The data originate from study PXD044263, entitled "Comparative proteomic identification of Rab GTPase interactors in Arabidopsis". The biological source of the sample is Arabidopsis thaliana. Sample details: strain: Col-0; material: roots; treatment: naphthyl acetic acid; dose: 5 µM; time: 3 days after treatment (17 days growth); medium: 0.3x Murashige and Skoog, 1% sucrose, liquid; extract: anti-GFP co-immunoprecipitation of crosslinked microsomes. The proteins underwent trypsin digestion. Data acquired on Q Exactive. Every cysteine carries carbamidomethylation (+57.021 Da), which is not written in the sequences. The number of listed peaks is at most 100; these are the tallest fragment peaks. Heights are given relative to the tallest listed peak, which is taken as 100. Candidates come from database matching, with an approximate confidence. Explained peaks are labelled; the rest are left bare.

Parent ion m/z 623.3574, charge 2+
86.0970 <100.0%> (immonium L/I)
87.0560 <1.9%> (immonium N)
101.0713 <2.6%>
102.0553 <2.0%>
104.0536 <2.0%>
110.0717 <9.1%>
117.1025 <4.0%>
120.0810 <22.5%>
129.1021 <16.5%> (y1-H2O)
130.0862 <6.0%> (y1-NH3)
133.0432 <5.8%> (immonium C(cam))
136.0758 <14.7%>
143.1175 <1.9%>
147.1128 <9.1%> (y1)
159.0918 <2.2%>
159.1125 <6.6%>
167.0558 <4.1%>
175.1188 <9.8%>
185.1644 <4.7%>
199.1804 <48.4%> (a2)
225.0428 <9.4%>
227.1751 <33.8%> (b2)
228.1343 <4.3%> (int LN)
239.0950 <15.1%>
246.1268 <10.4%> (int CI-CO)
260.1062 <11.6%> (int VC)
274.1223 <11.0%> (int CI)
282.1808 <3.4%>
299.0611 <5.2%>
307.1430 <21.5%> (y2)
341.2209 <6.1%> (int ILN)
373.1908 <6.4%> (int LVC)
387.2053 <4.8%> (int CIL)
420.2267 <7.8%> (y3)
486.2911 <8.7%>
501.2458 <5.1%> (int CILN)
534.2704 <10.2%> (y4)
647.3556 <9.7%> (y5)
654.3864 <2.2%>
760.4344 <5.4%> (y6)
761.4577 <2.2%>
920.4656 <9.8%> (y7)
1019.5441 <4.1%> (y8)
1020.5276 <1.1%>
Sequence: LLVCILNICK
Confidence in the match: very strong
Alternatives: none found
Modified residues: only the fixed ones
Elemental formula: C55H100N14O14S2
Calculated monoisotopic mass: 1244.6985 Da
Precursor error: +1.4 ppm
Bonds covered: 8 of 9
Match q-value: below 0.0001
Precursor neutral mass: 1244.700 Da